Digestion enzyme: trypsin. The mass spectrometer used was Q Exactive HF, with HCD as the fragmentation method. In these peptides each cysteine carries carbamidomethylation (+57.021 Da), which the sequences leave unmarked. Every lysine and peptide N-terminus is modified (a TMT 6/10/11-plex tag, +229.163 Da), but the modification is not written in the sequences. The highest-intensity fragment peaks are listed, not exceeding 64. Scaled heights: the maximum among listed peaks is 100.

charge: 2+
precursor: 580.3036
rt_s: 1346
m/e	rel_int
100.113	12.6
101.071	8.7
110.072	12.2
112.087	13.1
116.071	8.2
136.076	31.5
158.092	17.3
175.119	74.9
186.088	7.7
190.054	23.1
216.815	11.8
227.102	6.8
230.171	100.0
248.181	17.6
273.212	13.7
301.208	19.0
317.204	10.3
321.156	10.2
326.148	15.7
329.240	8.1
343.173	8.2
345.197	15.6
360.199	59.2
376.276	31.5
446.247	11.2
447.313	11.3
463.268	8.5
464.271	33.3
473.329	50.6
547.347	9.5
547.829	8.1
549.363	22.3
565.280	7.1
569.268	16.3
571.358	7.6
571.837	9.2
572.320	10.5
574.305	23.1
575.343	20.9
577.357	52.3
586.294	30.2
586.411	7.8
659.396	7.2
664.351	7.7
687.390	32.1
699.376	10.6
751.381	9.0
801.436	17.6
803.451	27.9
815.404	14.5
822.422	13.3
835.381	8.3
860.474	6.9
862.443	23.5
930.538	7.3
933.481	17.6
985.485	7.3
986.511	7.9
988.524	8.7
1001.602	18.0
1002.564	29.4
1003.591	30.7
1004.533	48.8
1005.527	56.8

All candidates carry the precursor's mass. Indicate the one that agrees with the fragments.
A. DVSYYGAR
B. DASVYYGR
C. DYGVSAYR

C

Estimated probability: 0.99
Ion assignments: 112.087 -> imm R-NH3, 136.076 -> imm Y, 158.092 -> y1-NH3+, 175.119 -> y1+, 230.171 -> whole tag, 317.204 -> a1+, 321.156 -> y2-NH3+, 345.197 -> b1+, 565.280 -> b3+, 664.351 -> b4+, 751.381 -> b5+, 815.404 -> y7+, 822.422 -> b6+, 985.485 -> b7+